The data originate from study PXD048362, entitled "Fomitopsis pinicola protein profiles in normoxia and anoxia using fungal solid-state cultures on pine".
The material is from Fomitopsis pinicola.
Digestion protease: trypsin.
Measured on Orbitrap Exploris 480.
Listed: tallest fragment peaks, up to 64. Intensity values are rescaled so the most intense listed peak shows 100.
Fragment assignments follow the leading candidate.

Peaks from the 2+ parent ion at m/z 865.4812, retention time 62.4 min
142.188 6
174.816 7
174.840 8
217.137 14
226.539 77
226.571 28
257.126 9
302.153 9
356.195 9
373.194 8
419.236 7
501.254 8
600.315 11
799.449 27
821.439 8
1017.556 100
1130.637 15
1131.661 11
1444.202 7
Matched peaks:
- 821.439: y8
- 1017.556: y10 +PV
- 1130.637: y11 +I
- 302.153: b3 +MLG
- 373.194: b4 +A
- 501.254: b5 +Q
- 600.315: b6 +V
- 217.137: a2
- 257.126: int(GAQ)
- 356.195: int(GAQV)
Interpretation: MLGAQVIPVTSGSQTLK
Confidence: fairly confident, 90%
Alternatives: nothing close
Mods: none
Chemical formula: C75H132N20O24S
Intensity explained: 52%
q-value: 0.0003
Neutral mass: 1728.948 Da
Residues whose order the peaks leave open: M1-G3, P8-V9, T10-K17